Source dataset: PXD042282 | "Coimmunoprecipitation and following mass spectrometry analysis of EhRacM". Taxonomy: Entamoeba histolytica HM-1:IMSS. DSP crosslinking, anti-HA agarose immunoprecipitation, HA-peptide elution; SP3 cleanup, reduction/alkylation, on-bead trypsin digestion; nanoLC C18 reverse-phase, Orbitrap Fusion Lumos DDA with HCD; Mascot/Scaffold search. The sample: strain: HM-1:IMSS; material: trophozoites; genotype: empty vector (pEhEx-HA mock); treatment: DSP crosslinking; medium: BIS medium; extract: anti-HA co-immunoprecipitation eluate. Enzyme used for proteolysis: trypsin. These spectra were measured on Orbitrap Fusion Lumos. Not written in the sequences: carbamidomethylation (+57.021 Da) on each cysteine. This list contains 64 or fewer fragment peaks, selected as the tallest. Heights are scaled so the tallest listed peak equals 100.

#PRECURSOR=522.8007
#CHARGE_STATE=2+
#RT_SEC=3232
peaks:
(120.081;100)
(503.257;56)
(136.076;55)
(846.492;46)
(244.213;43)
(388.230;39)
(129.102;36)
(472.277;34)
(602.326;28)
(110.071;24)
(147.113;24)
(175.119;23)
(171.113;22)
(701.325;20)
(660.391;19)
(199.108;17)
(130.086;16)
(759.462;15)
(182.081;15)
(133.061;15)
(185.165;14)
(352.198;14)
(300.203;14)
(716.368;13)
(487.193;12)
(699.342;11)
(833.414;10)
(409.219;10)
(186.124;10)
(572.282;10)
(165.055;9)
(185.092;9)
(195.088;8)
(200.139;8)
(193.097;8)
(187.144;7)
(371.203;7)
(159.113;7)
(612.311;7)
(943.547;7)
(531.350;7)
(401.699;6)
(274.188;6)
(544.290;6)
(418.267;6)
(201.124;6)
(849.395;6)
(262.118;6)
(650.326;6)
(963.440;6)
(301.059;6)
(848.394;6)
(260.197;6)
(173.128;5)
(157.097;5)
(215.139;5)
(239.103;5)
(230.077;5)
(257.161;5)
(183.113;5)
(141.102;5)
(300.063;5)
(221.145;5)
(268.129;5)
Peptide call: TPSVELSALK, 99%
Modifications: none
Chemical formula: C46H81N11O16
Bonds covered: 8 of 9
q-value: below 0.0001
Species: Entamoeba histolytica
Precursor neutral mass: 1043.587 Da
Order not fixed by the main ion series: S7-A8
Labelled peaks:
| m/z | ion |
|---|---|
| 846.492 | y8 |
| 129.102 | y1-H2O |
| 472.277 | y9^2+ |
| 147.113 | y1 |
| 171.113 | a2 |
| 660.391 | y6 |
| 199.108 | b2 |
| 130.086 | y1-NH3 |
| 759.462 | y7 |
| 943.547 | y9 |
| 531.350 | y5 |
| 418.267 | y4 |
| 260.197 | y2 |
| 268.129 | b3-H2O |
Probably co-isolated: TLHGYEFNVDNVR, 3+, precursor 521.92. Ions: y1 175.119, b2 215.139, y2 274.188, b3 352.198, y3 388.230, b4 409.219, y4 503.257, b5 572.282, y5 602.326, b6 701.325, y6 716.368, b7 848.394